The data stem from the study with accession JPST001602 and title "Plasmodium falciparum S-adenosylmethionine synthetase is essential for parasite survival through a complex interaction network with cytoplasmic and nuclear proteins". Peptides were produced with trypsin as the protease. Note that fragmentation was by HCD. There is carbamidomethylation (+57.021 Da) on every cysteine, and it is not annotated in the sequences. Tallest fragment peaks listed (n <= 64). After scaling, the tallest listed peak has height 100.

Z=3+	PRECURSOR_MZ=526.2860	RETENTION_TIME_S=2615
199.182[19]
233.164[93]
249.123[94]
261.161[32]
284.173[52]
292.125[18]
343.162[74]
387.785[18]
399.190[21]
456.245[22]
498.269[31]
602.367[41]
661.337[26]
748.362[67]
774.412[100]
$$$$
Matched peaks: 284.173 [y(2) +HK]; 498.269 [y(4) +VD]; 661.337 [y(5) +Y]; 748.362 [y(6) +S]; 261.161 [b(2) +FI]; 233.164 [a(2)]; 343.162 [int LND]; 456.245 [int ILND]
Candidates, best first:
1. FILNDLLSYVDHK (high)
Elemental formula: C74H113N17O21
Theoretical neutral mass: 1575.8297 Da
Share of listed intensity explained: 56%
Bonds covered: 5 of 12
Measured neutral mass: 1575.836 Da